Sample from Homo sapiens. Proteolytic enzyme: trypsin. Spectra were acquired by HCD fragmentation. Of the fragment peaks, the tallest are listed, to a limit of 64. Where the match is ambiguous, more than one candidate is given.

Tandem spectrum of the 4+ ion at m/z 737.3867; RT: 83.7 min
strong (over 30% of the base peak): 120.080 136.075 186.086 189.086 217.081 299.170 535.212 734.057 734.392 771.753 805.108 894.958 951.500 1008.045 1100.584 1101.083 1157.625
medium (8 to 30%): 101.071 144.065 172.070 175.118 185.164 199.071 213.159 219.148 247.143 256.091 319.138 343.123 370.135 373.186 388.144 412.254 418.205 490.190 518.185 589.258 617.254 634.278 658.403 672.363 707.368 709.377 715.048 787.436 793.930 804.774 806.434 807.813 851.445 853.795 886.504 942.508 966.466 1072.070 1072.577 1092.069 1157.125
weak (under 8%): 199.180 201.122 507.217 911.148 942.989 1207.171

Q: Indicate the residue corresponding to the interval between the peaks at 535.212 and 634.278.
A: Difference 99.066, in line with valine (V) (residue mass 99.068).

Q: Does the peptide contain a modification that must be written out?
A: None.

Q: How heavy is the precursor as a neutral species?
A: Applying (m/z − 1.00728) × 4 yields 2945.518 Da.

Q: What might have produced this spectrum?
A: DTGNFVIGQILSDQSRDTIVENIQKR
Posterior probability: 0.99

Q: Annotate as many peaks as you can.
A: [(101.07, "Imm-Q"), (120.08, "Imm-F"), (172.07, "int(GN)"), (175.12, "y1+"), (185.16, "int(VI-CO)"), (186.09, "int(GQ)"), (189.09, "a2+"), (199.07, "b2-H2O+"), (201.12, "int(LS)"), (213.16, "int(VI)"), (217.08, "b2+"), (219.15, "int(FV-CO)"), (247.14, "int(FV)"), (256.09, "b3-H2O+"), (299.17, "int(IGQ)"), (319.14, "int(GNF)"), (370.14, "b4-H2O+"), (388.14, "b4+"), (412.25, "int(IGQI)"), (418.21, "int(GNFV)"), (507.22, "a5+"), (518.19, "b5-NH3+"), (535.21, "b5+"), (617.25, "b6-NH3+"), (634.28, "b6+"), (672.36, "y17+++"), (715.05, "y18+++"), (734.06, "y19+++"), (734.39, "y19+++ iso1"), (771.75, "y20+++"), (787.44, "y6+"), (793.93, "y13++"), (804.77, "y21+++"), (805.11, "y21+++ iso1"), (851.45, "y14++"), (853.80, "y22+++"), (886.50, "y7+"), (894.96, "y15++"), (942.99, "y16-NH3++"), (951.50, "y16++"), (1008.05, "y17++"), (1072.07, "y18++"), (1072.58, "y18++ iso1"), (1092.07, "y19-NH3++"), (1100.58, "y19++"), (1101.08, "y19++ iso1"), (1157.13, "y20++"), (1157.63, "y20++ iso1")]

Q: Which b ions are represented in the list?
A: b2, b4, b5 and b6.

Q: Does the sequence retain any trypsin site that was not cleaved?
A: The count is 2, after R16 and K25.

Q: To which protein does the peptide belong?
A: DNA polymerase alpha catalytic subunit (POLA1, P09884), residues 1090 to 1115.

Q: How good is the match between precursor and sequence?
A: The computed m/z is 737.3874; the error is therefore -1.0 ppm.